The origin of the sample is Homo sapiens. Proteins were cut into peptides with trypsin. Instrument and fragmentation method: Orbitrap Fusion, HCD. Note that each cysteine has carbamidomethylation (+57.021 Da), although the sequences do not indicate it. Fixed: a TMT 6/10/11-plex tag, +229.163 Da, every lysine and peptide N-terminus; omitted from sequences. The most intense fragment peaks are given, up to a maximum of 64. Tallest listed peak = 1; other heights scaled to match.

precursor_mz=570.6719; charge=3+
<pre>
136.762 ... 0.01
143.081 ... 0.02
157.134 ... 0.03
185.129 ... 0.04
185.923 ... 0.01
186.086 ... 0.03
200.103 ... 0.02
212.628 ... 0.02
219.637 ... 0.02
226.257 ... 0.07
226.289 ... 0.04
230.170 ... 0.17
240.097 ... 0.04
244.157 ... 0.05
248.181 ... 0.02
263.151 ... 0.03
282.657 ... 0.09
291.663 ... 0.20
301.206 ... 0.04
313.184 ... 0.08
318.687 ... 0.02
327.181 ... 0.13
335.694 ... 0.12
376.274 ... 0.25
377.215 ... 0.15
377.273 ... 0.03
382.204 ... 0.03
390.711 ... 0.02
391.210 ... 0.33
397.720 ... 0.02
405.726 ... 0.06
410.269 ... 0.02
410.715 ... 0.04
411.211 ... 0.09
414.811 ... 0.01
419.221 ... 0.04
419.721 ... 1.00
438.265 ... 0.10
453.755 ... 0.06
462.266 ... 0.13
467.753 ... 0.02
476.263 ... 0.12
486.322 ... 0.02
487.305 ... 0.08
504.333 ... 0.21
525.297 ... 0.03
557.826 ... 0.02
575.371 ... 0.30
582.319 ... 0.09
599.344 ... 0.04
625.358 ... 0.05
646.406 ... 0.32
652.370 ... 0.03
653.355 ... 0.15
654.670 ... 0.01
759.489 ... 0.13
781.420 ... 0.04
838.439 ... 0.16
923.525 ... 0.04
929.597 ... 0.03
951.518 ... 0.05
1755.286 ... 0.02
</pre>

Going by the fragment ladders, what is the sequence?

In neutral form, the 3+ precursor at m/z 570.6719 has a mass of 1708.994 Da.

y ions: C-terminus first, starting mass water plus a proton (19.018):
y1 376.274: +357.256 = K(+229.16)
y2 504.333: +128.059 = Q
y3 575.371: +71.038 = A
y4 646.406: +71.035 = A
y5 759.489: +113.083 = L/I
y7 929.597: +170.108 = a gap that could be A + V, or G + L/I
Last y ion to whole peptide (MH+): 780.40 = a gap that this step does not resolve

b series from the N-terminal end, starting value H+ (1.007):
b1 301.206: +300.199 = A with the terminal +229.16
b2 438.265: +137.059 = H
b3 525.297: +87.032 = S
b4 582.319: +57.022 = G
b5 653.355: +71.036 = A
b6 781.420: +128.065 = Q
b7 838.439: +57.019 = G
b8 951.518: +113.079 = L/I

The assignment is AHSGAQGLLAAQK, and calculation gives its mass as 1708.999 Da. The mass differences alone cannot distinguish L from I.

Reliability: firm
Labelled peaks: int. AA (143.081), int. LA-CO (157.134), int. LA (185.129), int. QG (186.086), int. AQ (200.103), b2++ (219.637), whole tag (230.170), y2-NH3++ (244.157), b3++ (263.151), b4-H2O++ (282.657), b4++ (291.663), b1 (301.206), b5++ (327.181), y1 (376.274), b6-H2O++ (382.204), b6++ (391.210), a2 (410.269), b7-H2O++ (410.715), b7-NH3++ (411.211), b7++ (419.721), b2 (438.265), b8-NH3++ (467.753), b8++ (476.263), y2-H2O (486.322), y2-NH3 (487.305), y2 (504.333), b3 (525.297), y3 (575.371), b4 (582.319), a5 (625.358), y4 (646.406), b5 (653.355), y5 (759.489), b6 (781.420), b7 (838.439), a8 (923.525), y7 (929.597), b8 (951.518)